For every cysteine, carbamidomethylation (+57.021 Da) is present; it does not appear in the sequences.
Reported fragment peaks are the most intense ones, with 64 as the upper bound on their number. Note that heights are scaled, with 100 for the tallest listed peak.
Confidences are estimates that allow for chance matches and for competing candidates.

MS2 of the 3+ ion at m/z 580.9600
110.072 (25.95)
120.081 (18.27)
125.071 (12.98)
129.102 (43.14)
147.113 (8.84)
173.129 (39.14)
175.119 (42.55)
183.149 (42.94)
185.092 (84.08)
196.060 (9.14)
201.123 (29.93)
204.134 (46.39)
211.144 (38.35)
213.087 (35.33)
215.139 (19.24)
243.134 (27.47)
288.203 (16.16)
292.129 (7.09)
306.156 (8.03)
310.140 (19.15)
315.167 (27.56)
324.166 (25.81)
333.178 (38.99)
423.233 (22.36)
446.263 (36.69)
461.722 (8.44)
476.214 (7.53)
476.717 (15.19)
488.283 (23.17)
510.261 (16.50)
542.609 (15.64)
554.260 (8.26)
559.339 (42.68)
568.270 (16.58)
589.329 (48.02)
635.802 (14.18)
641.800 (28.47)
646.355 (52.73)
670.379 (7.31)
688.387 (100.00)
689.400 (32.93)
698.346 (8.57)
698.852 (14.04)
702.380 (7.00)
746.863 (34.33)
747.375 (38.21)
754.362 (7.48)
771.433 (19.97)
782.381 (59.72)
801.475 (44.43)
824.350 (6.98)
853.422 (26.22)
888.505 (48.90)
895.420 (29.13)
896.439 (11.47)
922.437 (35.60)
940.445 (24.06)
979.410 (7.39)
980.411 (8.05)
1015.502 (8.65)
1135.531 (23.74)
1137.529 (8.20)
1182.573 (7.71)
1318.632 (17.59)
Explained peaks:
129.102,y1-H2O
147.113,y1
204.134,y2
243.134,a2
315.167,y3-H2O
333.178,y3
635.802,y12 2+
754.362,b7
853.422,b8
922.437,b9-H2O
940.445,b9
1182.573,b11
Top hit: [Acetyl]-IDVTAPDVSIEEPEGK, 90%
Molecular formula: C75H121N17O30; Precursor mass error: +6.7 ppm; Explained intensity: 19%; Bond coverage: 8 of 15; Protein: Neuroblast differentiation-associated protein AHNAK (AHNAK, Q09666); Position in protein: 785-800; Neutral mass: 1739.858 Da; Order not fixed by the main ion series: I1-T4, A5-D7, I10-E11, E12-P13

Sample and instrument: Source species: Homo sapiens. Cleaved with trypsin. The spectra were recorded with HCD fragmentation.